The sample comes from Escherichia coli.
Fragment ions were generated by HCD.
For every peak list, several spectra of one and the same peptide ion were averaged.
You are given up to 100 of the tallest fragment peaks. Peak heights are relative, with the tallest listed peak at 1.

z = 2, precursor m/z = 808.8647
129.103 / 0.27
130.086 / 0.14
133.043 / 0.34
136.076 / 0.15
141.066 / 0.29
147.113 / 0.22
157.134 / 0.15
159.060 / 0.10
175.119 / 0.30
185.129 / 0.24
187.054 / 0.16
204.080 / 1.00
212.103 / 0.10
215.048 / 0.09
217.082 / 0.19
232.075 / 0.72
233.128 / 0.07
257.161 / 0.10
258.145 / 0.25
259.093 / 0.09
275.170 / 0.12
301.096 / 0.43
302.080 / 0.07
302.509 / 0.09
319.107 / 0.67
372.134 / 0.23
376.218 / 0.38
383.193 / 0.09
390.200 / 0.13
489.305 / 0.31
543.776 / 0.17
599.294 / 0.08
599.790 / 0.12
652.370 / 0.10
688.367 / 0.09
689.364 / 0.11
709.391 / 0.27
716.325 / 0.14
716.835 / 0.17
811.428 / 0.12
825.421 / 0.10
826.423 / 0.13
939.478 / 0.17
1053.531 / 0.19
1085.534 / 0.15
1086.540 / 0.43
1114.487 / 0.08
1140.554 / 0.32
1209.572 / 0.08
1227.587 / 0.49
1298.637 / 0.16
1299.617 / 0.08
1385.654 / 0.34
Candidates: {"C[+57.0215]ASASSNETGYLTQK": 0.99}
Elemental formula: C65H105N19O27S; Theoretical neutral mass: 1615.7148 Da; Source protein: Formate dehydrogenase-O major subunit (fdoG, P32176); Protein positions: 165-179; Residues the ladder does not order: C1-A2, E8-T9
What each peak is: {"204.080": "a2", "232.075": "b2", "319.107": "b3", "1227.587": "y11", "301.096": "b3-H2O", "376.218": "y3", "133.043": "a1", "1385.654": "y13", "1140.554": "y10", "489.305": "y4", "129.103": "y1-H2O", "709.391": "y6", "258.145": "y2-NH3", "372.134": "b4-H2O", "147.113": "y1", "1053.531": "y9", "939.478": "y8", "1298.637": "y12", "136.076": "immonium Y", "130.086": "y1-NH3", "275.170": "y2", "652.370": "y5", "257.161": "y2-H2O", "1209.572": "y11-H2O"}